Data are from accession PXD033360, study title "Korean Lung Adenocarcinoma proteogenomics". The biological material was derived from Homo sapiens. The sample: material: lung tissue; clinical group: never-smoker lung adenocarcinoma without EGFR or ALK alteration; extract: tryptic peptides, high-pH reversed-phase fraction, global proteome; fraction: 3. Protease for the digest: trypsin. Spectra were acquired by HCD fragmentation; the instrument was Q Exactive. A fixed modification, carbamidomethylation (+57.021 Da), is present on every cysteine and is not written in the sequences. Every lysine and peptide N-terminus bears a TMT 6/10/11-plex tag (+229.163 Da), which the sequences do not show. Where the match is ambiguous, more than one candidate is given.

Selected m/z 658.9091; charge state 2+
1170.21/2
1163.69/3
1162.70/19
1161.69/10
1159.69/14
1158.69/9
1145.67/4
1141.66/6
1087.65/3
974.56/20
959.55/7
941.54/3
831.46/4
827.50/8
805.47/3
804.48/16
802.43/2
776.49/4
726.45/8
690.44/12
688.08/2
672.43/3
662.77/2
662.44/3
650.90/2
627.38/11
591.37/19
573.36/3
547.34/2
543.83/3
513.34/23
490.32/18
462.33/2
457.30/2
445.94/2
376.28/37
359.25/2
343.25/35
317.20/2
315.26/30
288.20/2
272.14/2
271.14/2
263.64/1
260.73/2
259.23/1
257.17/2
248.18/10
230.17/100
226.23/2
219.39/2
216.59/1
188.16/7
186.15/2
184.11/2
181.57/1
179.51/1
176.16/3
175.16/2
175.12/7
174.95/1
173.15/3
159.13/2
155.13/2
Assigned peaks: 230.17 [whole tag] | 315.26 [a1] | 343.25 [b1] | 359.25 [y1-NH3] | 376.28 [y1] | 462.33 [a2] | 490.32 [b2] | 513.34 [y2] | 573.36 [b3-H2O] | 591.37 [b3] | 627.38 [y3] | 662.44 [a4] | 672.43 [b4-H2O] | 690.44 [b4] | 726.45 [y4] | 776.49 [a5] | 804.48 [b5] | 827.50 [y5] | 941.54 [b6] | 974.56 [y6]
Rank 1: IFTVNHK, 99%
Modified residues: only the fixed ones
Error: +1.4 ppm
Intensity explained: 69%
Bond coverage: 6 of 6
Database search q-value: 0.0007
Species: Homo sapiens
Residues whose order the peaks leave open: none